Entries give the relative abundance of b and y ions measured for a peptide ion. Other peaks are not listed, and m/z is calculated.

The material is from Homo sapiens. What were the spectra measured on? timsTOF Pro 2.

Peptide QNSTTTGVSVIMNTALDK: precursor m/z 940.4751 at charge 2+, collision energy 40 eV
(243.1088 50) "b2", (330.1408 39) "b3", (375.2238 100) "y3", (431.1885 38) "b4", (446.2609 41) "y4"
(532.2361 42) "b5", (547.3086 31) "y5", (633.2839 23) "b6", (661.3515 59) "y6", (690.3053 48) "b7"
(789.3737 58) "b8", (792.3920 35) "y7", (876.4058 71) "b9", (905.4761 50) "y8", (975.4742 44) "b10"
(1004.5445 61) "y9", (1088.5582 30) "b11", (1091.5765 51) "y10", (1190.6449 47) "y11", (1219.5988 31) "b12"
(1247.6664 43) "y12", (1333.6416 54) "b13", (1348.7141 16) "y13", (1449.7617 18) "y14", (1505.7264 20) "b15"
(1618.8105 30) "b16"

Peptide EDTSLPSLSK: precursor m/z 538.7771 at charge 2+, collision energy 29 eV
(245.0768 15) "b2", (346.1245 7) "b3", (347.2289 8) "y3", (433.1565 11) "b4", (434.2609 10) "y4"
(531.3137 100) "y5", (546.2406 7) "b5", (644.3978 21) "y6", (730.3254 7) "b7", (731.4298 20) "y7"
(832.4775 22) "y8", (947.5044 13) "y9"

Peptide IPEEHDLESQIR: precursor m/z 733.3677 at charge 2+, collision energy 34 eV
(416.2616 71) "y3", (469.2293 61) "b4", (503.2936 100) "y4", (606.2882 50) "b5", (632.3362 52) "y5"
(721.3151 66) "b6", (745.4203 83) "y6", (834.3992 61) "b7", (860.4472 87) "y7", (963.4418 44) "b8"
(997.5062 48) "y8", (1126.5487 30) "y9", (1255.5913 42) "y10", (1291.6165 29) "b11", (1352.6440 23) "y11"

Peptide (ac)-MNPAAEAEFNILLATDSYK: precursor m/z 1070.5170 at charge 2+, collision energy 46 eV
(288.1013 21) "b2", (310.1761 32) "y2", (385.1540 30) "b3", (456.1911 61) "b4", (512.2351 40) "y4"
(527.2283 96) "b5", (613.2828 71) "y5", (656.2708 34) "b6", (684.3199 100) "y6", (727.3079 47) "b7"
(797.4039 36) "y7", (856.3505 76) "b8", (910.4880 44) "y8", (1003.4189 26) "b9", (1023.5721 21) "y9"
(1117.4619 27) "b10", (1137.6150 6) "y10", (1230.5459 35) "b11", (1284.6835 26) "y11", (1343.6300 23) "b12"
(1413.7261 27) "y12", (1484.7632 25) "y13", (1613.8058 26) "y14"

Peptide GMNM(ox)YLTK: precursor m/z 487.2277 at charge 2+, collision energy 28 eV
(361.2445 31) "y3", (450.1476 32) "b4", (524.3079 49) "y4", (613.2109 23) "b5", (671.3433 36) "y5"
(726.2949 15) "b6", (785.3862 100) "y6", (827.3427 28) "b7"

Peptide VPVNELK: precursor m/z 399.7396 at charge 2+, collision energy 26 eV
(260.1969 49) "y2", (389.2395 13) "y3", (503.2824 57) "y4", (539.2824 28) "b5", (602.3508 61) "y5"
(652.3665 31) "b6", (699.4036 100) "y6"

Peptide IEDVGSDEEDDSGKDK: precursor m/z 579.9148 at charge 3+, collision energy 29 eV
(243.1339 10) "b2", (262.1397 9) "y2", (325.1612 8) "y6++", (358.1609 13) "b3", (390.2347 6) "y3"
(447.1960 6) "y8++", (447.2562 5) "y4", (457.2293 10) "b4", (511.7173 10) "y9++", (514.2507 9) "b5"
(534.2882 9) "y5", (569.2308 1) "y10++", (601.2828 4) "b6", (612.7468 6) "y11++", (641.2575 36) "y12++"
(649.3151 6) "y6", (690.7917 31) "y13++", (716.3098 5) "b7", (748.3052 100) "y14++", (764.3421 10) "y7"
(812.8265 37) "y15++", (845.3523 4) "b8", (893.3847 18) "y8", (1022.4272 4) "y9", (1137.4542 5) "y10"
(1224.4862 7) "y11", (1281.5077 7) "y12"